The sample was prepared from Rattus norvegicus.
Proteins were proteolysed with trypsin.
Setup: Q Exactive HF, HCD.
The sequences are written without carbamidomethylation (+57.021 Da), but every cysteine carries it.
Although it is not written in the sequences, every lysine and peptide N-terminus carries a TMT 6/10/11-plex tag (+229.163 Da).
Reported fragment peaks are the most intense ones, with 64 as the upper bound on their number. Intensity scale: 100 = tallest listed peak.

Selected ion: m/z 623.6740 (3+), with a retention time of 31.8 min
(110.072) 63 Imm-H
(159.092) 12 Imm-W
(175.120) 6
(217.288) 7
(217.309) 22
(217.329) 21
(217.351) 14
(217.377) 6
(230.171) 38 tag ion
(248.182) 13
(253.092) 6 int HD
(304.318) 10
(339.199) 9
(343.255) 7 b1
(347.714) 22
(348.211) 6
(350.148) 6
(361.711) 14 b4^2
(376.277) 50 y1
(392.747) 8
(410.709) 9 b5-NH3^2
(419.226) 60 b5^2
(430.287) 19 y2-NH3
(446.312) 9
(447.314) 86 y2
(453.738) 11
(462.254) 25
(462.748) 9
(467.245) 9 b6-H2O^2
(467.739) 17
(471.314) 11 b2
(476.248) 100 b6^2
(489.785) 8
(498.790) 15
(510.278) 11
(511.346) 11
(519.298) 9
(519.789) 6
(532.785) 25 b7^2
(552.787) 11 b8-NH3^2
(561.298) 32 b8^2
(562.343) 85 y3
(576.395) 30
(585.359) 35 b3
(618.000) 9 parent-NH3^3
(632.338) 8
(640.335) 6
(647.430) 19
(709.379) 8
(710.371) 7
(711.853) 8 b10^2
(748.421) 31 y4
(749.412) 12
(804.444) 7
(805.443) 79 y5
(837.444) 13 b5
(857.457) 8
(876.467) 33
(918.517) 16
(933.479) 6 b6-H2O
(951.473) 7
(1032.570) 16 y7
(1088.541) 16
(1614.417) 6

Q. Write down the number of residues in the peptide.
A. Its length is 12 residues.

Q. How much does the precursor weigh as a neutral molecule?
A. (m/z − 1.00728) × 3 = 1868.000 Da.

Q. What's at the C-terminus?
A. Lysine, written K.

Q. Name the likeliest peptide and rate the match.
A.
1. IQNHDNLGWDAK, 0.99

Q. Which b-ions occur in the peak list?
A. b1, b2, b3, b4, b5, b6, b7, b8 and b10.

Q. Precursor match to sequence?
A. The m/z should be 623.6722 in theory, so the error is +3.0 ppm.

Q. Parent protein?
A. Iron-sulfur clusters transporter ABCB7, mitochondrial (Abcb7, Q704E8), residues 712 to 723.